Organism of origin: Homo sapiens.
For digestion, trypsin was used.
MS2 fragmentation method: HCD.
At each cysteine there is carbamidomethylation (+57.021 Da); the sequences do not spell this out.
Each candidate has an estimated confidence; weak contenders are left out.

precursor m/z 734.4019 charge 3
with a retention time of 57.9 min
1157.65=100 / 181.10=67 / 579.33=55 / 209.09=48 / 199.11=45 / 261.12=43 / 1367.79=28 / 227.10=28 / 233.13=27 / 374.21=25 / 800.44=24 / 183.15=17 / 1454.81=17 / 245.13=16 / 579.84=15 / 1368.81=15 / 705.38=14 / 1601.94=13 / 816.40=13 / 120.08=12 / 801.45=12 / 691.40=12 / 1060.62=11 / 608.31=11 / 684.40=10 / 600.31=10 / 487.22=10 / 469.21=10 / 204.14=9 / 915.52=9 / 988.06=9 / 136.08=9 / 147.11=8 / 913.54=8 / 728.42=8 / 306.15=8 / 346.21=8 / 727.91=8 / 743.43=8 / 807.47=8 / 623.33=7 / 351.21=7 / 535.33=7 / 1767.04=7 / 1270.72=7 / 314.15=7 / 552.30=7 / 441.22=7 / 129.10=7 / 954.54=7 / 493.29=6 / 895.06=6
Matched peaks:
mz,ion
147.11,y1 +K
204.14,y2 +G
351.21,y3 +F
535.33,y5 +IA
743.43,y7 +HA
800.44,y8 +G
913.54,y9 +L
1157.65,y11 +PF
579.33,y11++
1270.72,y12 +I
1367.79,y13 +P
684.40,y13++
1454.81,y14 +S
727.91,y14++
801.45,y15++ +F
988.06,y18++ +PYI
227.10,b2 +(+42.01)-SP
487.22,b4 +PY
600.31,b5 +I
129.10,y1-H2O
209.09,b2-H2O
306.15,b3-H2O
469.21,b4-H2O
816.40,b7-H2O
199.11,a2
233.13,internal-PY-CO
245.13,internal-PF
261.12,internal-PY
374.21,internal-PYI
552.30,internal-PFLGH
608.31,internal-PYIFS
623.33,internal-PFLGHA
120.08,Imm-F
136.08,Imm-Y
728.42,y14++ iso1
Candidates: {"(+42.01)-SPPYIFSPIPFLGHAIAFGK": "secure, 99%"}
Theoretical neutral mass: 2200.1721 Da
Explained intensity: 74%
Backbone bonds with an ion: 14 of 19
Observed mass: 2200.184 Da